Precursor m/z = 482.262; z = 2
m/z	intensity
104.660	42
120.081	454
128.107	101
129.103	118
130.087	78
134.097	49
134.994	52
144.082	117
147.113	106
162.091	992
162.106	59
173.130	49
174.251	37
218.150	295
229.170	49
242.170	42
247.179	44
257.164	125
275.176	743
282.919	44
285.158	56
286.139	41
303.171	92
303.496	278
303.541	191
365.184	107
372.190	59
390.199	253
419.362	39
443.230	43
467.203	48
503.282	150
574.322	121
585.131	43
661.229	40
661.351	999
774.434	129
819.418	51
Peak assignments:
  147.113 y1
  218.150 y2
  503.282 y5
  661.351 y7
  774.434 y8
  303.171 b2
  390.199 b3
  574.322 b5
  129.103 y1-18
  130.087 y1-17
  285.158 b2-18
  372.190 b3-18
  443.230 b4-18
  162.091 a1
  275.176 a2
  286.139 int(IGD)
  120.081 F immonium
Proposed peptide: [+42.0106]-FLSAIGDAK [85%]
Modifications: acetylation on the N-terminus; Theoretical neutral mass: 962.5073 Da; Bond coverage: 7 of 8; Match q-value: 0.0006; From protein: S-layer homology domain-containing protein (KB449_33720, A0ABT6TTU1); Residues: 361-369; Order taken from the database: G6-D7

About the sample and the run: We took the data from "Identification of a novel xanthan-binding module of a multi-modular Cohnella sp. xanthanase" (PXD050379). The sample comes from Cohnella sp. The sample: strain: 56 VKM B-36720; genome: JAZDQE000000000; material: culture supernatant (secretome); extract: in-gel tryptic digest. Digestion was done with trypsin. The instrument was Q Exactive HF, and the fragmentation method was HCD.